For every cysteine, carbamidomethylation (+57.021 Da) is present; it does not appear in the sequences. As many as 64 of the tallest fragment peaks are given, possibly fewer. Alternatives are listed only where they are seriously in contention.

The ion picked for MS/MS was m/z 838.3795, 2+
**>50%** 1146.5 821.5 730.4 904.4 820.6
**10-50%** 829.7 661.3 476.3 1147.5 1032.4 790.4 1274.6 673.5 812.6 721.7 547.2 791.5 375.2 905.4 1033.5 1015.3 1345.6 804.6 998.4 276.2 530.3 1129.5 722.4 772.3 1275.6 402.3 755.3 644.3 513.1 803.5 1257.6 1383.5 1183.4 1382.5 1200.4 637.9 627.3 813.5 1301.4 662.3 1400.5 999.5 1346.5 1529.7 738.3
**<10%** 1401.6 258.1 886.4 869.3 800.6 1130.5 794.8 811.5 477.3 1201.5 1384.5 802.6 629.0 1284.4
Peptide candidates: {"SENAQNQNENATVEK": "almost certain"}
Modified residues: none
Theoretical neutral mass: 1674.7445 Da
Precursor error: -0.0 ppm
Explained intensity: 78%
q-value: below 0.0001
Observed mass: 1674.744 Da
Fragment matches:
| m/z | ion |
|---|---|
| 258.1 | y2-H2O |
| 276.2 | y2 |
| 375.2 | y3 |
| 402.3 | b4 |
| 476.3 | y4 |
| 477.3 | y4 isotope |
| 513.1 | b5-NH3 |
| 530.3 | b5 or y5-NH3 |
| 547.2 | y5 |
| 627.3 | b6-NH3 |
| 629.0 | y11-H2O++ |
| 637.9 | y11++ |
| 644.3 | b6 |
| 661.3 | y6 |
| 662.3 | y6 isotope |
| 673.5 | y12++ |
| 730.4 | y13++ |
| 755.3 | b7-NH3 |
| 772.3 | b7 |
| 790.4 | y7 |
| 791.5 | y7 isotope |
| 794.8 | y14++ |
| 829.7 | prec-H2O++ |
| 869.3 | b8-NH3 |
| 886.4 | b8 |
| 904.4 | y8 |
| 905.4 | y8 isotope |
| 998.4 | b9-NH3 |
| 999.5 | b9-NH3 isotope |
| 1015.3 | b9 |
| 1032.4 | y9 |
| 1033.5 | y9 isotope |
| 1129.5 | b10 or y10-NH3 |
| 1146.5 | y10 |
| 1147.5 | y10 isotope |
| 1183.4 | b11-NH3 |
| 1200.4 | b11 |
| 1201.5 | b11 isotope |
| 1257.6 | y11-NH3 |
| 1274.6 | y11 |
| 1275.6 | y11 isotope |
| 1284.4 | b12-NH3 |
| 1301.4 | b12 |
| 1345.6 | y12 |
| 1346.5 | y12 isotope |
| 1383.5 | b13-NH3 |
| 1384.5 | b13-NH3 isotope |
| 1400.5 | b13 |
| 1401.6 | b13 isotope |
| 1529.7 | b14 |

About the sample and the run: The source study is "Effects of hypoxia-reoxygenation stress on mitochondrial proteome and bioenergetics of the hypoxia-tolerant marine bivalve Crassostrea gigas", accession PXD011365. The origin of the sample is Magallana gigas. Sample details: material: gill mitochondria; extract: phosphoprotein-enriched mitochondrial proteins. Enzymatic digestion was performed using trypsin. Fragment m/z values are accurate only to about 0.5.